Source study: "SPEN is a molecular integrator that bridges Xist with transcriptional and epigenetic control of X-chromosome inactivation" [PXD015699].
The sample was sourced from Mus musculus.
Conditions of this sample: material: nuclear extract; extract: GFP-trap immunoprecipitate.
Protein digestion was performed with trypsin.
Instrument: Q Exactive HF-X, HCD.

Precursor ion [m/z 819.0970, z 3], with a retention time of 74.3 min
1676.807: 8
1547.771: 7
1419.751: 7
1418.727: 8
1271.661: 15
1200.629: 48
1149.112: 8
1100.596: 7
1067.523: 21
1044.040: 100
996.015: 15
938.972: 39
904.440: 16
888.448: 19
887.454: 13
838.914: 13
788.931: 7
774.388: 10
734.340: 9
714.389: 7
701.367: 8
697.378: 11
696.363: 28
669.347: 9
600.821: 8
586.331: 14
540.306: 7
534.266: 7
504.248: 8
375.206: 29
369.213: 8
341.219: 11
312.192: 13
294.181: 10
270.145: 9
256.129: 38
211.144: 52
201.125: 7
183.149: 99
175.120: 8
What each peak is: 183.149 (internal-PL-CO), 201.125 (internal-TV), 211.144 (internal-PL), 256.129 (b3), 294.181 (internal-PLT-H2O), 312.192 (internal-PLT), 341.219 (a4), 369.213 (b4), 375.206 (y3), 504.248 (y4), 540.306 (internal-PLTVE), 600.821 (y11^2+), 669.347 (internal-PLTVEE), 701.367 (y13-NH3^2+), 734.340 (y6), 774.388 (y14^2+), 838.914 (y15^2+), 888.448 (y16^2+), 904.440 (y8), 938.972 (y17^2+), 1044.040 (y19^2+), 1100.596 (y20^2+), 1149.112 (y21^2+), 1200.629 (y11), 1271.661 (y12), 1418.727 (y13), 1547.771 (y14), 1676.807 (y15)
Peptide call: SAPLPLTVEEFAPAKGITEEPMK
Certainty: 0.99
PTMs: none
Calculated mass: 2454.2716 Da
Bond coverage: 14 of 22
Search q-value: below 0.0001